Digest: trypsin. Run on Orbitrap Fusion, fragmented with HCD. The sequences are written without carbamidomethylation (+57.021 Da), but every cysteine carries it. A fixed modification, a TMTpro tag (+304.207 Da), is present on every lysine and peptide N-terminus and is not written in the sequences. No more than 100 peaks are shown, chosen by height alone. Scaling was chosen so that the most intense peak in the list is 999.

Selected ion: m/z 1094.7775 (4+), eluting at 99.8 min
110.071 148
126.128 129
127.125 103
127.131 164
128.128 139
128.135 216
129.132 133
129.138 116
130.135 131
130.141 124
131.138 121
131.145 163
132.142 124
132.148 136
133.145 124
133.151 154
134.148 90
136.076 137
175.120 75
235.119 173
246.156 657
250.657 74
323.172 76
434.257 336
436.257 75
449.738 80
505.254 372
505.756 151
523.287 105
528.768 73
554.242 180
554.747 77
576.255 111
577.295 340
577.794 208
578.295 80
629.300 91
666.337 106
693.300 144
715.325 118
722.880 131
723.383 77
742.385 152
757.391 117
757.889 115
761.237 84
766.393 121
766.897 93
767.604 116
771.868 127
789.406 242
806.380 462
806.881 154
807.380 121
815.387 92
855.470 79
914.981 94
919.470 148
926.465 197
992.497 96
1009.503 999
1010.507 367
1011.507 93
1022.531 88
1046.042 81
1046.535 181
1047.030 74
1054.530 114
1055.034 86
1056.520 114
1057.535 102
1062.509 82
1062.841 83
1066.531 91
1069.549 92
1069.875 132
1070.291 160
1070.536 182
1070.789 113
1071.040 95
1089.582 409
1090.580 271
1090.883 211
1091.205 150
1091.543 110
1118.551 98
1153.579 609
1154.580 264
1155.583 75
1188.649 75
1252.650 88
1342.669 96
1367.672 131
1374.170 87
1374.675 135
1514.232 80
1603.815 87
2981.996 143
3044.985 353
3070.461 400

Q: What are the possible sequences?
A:
  EPSGNHT[Phospho]PPQLSPSLSQSTYTTGGSLDVPHIIM[Oxidation]QGDAR (confidence 0.99)

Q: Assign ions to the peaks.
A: 110.07 Imm-H; 126.13 tag reporter; 127.13 tag reporter; 127.13 tag reporter; 128.13 tag reporter; 128.14 tag reporter; 129.13 tag reporter; 129.14 tag reporter; 130.14 tag reporter; 130.14 tag reporter; 131.14 tag reporter; 131.15 tag reporter; 132.14 tag reporter; 132.15 tag reporter; 133.15 tag reporter; 133.15 tag reporter; 134.15 tag reporter; 136.08 Imm-Y; 175.12 y1; 235.12 int(PH); 246.16 y2; 323.17 int(PPQ); 434.26 b1; 436.26 int(PPQL); 505.25 b7-H3PO4^2; 505.76 b7-H3PO4^2 13C; 523.29 int(PPQLS); 528.77 y9^2; 554.24 b7^2; 554.75 b7^2 13C; 577.30 y10^2; 577.79 y10^2 13C; 578.30 y10^2 13C2; 629.30 y6-CH4SO; 666.34 b10-H3PO4^2; 693.30 y6; 715.33 b10^2; 722.88 b11-H3PO4^2; 723.38 b11-H3PO4^2 13C; 742.39 y7-CH4SO; 766.39 b12-H3PO4^2; 766.90 b12-H3PO4^2 13C; 771.87 b11^2; 789.41 b5; 806.38 y7; 807.38 y7 13C; 815.39 b12^2; 855.47 y8-CH4SO; 914.98 b15-H3PO4^2; 919.47 y8; 926.47 b6; 1009.50 b7-H3PO4; 1010.51 b7-H3PO4 13C; 1011.51 b7-H3PO4 13C2; 1022.53 b17-H3PO4^2; 1056.52 y9; 1070.29 parent-H3PO4^4; 1070.54 parent-H3PO4^4 13C; 1070.79 parent-H3PO4^4 13C2; 1071.04 parent-H3PO4^4 13C3; 1089.58 y10-CH4SO; 1090.58 y10-CH4SO 13C; 1153.58 y10; 1154.58 y10 13C; 1155.58 y10 13C2; 1188.65 y11-CH4SO; 1252.65 y11; 1367.67 y12; 1374.17 y26^2; 1374.68 y26^2 13C

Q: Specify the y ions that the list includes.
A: y1, y2, y6, y7, y8, y9, y10, y11, y12 and y26.

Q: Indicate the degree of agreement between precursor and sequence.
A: Compared with the calculated m/z (1094.7761), the error amounts to +1.3 ppm.